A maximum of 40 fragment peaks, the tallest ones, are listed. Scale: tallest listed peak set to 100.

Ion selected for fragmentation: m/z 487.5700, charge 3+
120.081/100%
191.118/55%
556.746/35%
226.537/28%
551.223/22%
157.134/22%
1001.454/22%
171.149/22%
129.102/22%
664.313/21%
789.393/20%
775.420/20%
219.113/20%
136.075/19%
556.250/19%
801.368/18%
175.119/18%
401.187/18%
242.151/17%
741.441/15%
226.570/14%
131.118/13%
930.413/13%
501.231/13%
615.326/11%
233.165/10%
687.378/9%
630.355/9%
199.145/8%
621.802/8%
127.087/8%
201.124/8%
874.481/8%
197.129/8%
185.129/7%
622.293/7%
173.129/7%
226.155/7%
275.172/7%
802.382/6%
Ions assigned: 175.119 is y1 | 551.223 is y4 | 664.313 is y5 | 801.368 is y6 | 401.187 is y6++ | 930.413 is y7 | 1001.454 is y8 | 501.231 is y8++ | 621.802 is y10++ | 219.113 is b2 | 556.250 is y9-H2O++ | 556.746 is y9-NH3++ | 191.118 is a2 | 242.151 is LQ internal | 120.081 is Imm-F
Best candidate: AFLQAEHLC[+57.0215]SER - almost certain, 99%
Mods: carbamidomethylation on C9; Chemical formula: C62H97N19O20S; Mass error: +0.3 ppm; Bond coverage: 7 of 11; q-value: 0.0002; Protein match: Cytochrome P450 (FOMPIDRAFT_1158182, S8EG44); Position in protein: 280-291; Precursor neutral mass: 1459.688 Da

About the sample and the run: The biological source of the sample is Fomitopsis pinicola. Peptides were generated by digestion with trypsin. Instrument used: Orbitrap Exploris 480.